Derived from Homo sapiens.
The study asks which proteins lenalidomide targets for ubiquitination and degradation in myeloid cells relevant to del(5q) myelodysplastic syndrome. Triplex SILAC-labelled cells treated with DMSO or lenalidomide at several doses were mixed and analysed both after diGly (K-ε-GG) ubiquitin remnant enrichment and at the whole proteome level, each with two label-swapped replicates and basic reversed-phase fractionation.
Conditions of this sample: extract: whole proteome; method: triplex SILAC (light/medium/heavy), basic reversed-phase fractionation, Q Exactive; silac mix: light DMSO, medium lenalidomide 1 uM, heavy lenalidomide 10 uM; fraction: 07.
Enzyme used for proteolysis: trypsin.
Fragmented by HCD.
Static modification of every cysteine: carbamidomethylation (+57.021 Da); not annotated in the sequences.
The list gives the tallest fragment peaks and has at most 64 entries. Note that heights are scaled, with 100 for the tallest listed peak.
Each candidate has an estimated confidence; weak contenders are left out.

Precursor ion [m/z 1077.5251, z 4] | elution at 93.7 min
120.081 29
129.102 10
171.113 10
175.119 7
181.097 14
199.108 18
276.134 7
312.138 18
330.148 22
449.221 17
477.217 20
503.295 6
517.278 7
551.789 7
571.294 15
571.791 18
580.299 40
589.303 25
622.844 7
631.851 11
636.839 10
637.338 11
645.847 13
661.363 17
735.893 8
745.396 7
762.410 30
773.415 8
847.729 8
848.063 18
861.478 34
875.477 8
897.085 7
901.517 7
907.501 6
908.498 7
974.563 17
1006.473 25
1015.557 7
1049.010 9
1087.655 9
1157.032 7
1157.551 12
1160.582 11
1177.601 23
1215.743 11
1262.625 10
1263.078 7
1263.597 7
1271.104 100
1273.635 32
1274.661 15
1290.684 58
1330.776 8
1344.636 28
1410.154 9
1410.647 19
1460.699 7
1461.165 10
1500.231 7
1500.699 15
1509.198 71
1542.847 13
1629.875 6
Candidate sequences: {"QFNKPLFSASGLPTMFPMTDCCFSPDDKLIVTGTSIQR": 0.98}
Elemental formula: C190H296N48O58S4
Calculated monoisotopic mass: 4306.0571 Da
Precursor error: +3.3 ppm
Species: Homo sapiens
Marked peaks: 120.081 imm F; 171.113 int(GL); 175.119 y1; 181.097 int(PT-H2O); 199.108 int(PT); 276.134 b2; 312.138 int(PTM-H2O); 330.148 int(PTM); 477.217 int(PTMF); 503.295 y4; 517.278 b9^2+; 551.789 b10-H2O^2+; 580.299 b11-H2O^2+; 589.303 b11^2+; 636.839 b12-H2O^2+; 637.338 b12-NH3^2+; 645.847 b12^2+; 661.363 y6; 735.893 b14-H2O^2+; 762.410 y7; 847.729 y22^3+; 848.063 y22^3+ isotope; 861.478 y8; 875.477 b7; 974.563 y9; 1006.473 y26^3+; 1049.010 y18^2+; 1087.655 y10; 1157.032 y20^2+; 1160.582 b11-NH3; 1177.601 b11; 1215.743 y11; 1271.104 y22^2+; 1290.684 b12; 1330.776 y12; 1344.636 y23^2+; 1410.154 y24^2+; 1410.647 y24^2+ isotope; 1500.699 y26-NH3^2+; 1509.198 y26^2+; 1542.847 y14; 1629.875 y15